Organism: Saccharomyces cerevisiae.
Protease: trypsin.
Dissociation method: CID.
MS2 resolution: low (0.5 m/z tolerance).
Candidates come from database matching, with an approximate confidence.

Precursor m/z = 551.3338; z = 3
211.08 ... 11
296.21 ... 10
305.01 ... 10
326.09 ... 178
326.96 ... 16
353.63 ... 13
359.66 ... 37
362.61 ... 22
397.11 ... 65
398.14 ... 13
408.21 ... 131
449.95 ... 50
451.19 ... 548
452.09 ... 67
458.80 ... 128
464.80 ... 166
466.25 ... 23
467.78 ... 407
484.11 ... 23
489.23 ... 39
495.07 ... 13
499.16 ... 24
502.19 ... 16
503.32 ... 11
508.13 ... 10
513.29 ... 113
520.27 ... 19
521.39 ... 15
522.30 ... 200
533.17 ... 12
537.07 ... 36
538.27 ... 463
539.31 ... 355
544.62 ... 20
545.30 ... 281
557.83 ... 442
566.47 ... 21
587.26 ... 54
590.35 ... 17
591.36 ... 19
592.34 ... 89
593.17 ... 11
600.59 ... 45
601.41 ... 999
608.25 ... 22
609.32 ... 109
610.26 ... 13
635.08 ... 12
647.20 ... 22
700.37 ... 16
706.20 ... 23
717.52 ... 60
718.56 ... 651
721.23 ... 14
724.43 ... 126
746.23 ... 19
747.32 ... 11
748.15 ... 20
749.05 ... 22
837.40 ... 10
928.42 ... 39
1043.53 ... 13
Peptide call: [iTRAQ8plex]-LATGAPLDASK[iTRAQ8plex] - almost certain
Modifications: an iTRAQ 8-plex tag on the N-terminus and an iTRAQ 8-plex tag on K11
Formula: C59[13C]14H126N18[15N]2O22
Calculated monoisotopic mass: 1650.9766 Da
Share of listed intensity explained: 79%
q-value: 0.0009
Protein match: Branched-chain-amino-acid aminotransferase, mitochondrial (BAT1, P38891)
Location: 17-27
Organism: Saccharomyces cerevisiae
Cleavage: one end was not made by the enzyme
Order not shown by the fragments: L1-A2, T3-G4
Annotated peaks: 601.41 b10 2+; 718.56 b5; 451.19 y1; 538.27 y2; 557.83 b9 2+; 467.78 y6 2+; 545.30 p-H2O 3+; 522.30 b8 2+; 464.80 b7 2+; 408.21 b6 2+; 458.80 y6-H2O 2+; 724.43 y4; 513.29 b8-H2O 2+; 609.32 y3; 592.34 y3-NH3 or b10-H2O 2+; 452.09 y1 M+1; 928.42 b7; 489.23 b2; 359.66 b5 2+; 706.20 y4-H2O; 362.61 y4 2+; 647.20 b4; 610.26 y3 M+1